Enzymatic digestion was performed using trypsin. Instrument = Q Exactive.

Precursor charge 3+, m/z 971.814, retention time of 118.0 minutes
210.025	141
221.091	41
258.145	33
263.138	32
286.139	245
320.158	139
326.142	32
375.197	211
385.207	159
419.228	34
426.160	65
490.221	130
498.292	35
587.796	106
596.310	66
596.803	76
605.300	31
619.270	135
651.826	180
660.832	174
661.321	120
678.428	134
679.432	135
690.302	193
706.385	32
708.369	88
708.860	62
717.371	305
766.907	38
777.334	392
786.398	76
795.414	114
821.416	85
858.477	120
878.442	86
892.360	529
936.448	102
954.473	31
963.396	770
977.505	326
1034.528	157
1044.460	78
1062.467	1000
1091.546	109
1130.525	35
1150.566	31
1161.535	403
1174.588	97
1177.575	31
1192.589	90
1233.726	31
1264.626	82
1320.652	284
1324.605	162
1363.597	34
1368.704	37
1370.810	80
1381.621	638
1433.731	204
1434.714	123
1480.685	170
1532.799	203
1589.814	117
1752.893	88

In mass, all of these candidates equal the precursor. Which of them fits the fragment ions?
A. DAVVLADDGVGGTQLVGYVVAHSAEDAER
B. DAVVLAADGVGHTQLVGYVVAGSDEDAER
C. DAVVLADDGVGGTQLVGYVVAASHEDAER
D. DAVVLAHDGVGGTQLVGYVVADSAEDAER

Chosen: D (DAVVLAHDGVGGTQLVGYVVADSAEDAER). Per candidate, the matched b and y ions number 8 for A, 6 for B, 6 for C and 32 for D.

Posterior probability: 0.99
Peak identities:
375.197 y3+
490.221 y4+
619.270 y5+
690.302 y6+
777.334 y7+
892.360 y8+
963.396 y9+
1062.467 y10+
1161.535 y11+
1324.605 y12+
1381.621 y13+
1480.685 y14+
286.139 b3+
385.207 b4+
498.292 b5+
706.385 b7+
821.416 b8+
878.442 b9+
977.505 b10+
1034.528 b11+
1091.546 b12+
1192.589 b13+
596.803 b13++
1320.652 b14+
660.832 b14++
1433.731 b15+
717.371 b15++
1532.799 b16+
766.907 b16++
1589.814 b17+
795.414 b17++
1752.893 b18+
1044.460 y10-H2O+
1363.597 y13-H2O+
1174.588 b13-H2O+
587.796 b13-H2O++
651.826 b14-H2O++
708.369 b15-H2O++
708.860 b15-NH3++
786.398 b17-H2O++
258.145 a3+
221.091 GY internal
263.138 YV internal
320.158 VGY internal
419.228 VGYV internal